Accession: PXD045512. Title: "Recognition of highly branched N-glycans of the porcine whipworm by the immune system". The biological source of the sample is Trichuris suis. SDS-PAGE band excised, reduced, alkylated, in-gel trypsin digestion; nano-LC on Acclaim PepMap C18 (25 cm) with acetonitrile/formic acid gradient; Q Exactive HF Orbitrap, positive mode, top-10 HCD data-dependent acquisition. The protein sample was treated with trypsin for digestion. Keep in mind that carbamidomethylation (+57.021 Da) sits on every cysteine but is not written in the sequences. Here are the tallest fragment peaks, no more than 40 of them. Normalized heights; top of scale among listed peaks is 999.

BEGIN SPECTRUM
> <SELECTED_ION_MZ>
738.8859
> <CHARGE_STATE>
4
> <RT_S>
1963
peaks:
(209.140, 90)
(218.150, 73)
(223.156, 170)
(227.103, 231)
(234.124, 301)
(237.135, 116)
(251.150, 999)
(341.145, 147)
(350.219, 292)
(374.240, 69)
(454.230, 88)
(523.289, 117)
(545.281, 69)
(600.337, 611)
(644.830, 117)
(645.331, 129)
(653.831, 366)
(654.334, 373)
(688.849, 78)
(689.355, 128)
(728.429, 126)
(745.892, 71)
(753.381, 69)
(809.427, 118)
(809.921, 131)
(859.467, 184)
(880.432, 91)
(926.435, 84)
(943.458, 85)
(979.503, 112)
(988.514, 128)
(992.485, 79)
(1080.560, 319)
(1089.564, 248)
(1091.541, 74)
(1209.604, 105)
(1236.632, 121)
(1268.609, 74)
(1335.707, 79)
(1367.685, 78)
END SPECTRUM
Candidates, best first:
* LHVTSSLNNTTHAIQVFTEMKPENIK (90%)
PTMs: none; Matched intensity: 61%; Cleavages seen: 11 of 25; Organism: Trichuris suis; Measured neutral mass: 2951.514 Da; Stretches of unproven order: L1-H2, T4-A13, I14-Q15, P22-E23, N24-K26
Fragment assignments:
251.150: b2
600.337: y5
350.219: b3
1089.564: y9
227.103: internal PE
859.467: y7
223.156: a2
341.145: internal PEN
809.921: b15^2 iso1
988.514: y8
689.355: b13^2 iso1
728.429: y6
1236.632: y10
809.427: b15^2
237.135: internal HV
209.140: internal HV-CO
454.230: internal PENI
1335.707: y11
688.849: b13^2
545.281: y9^2
374.240: y3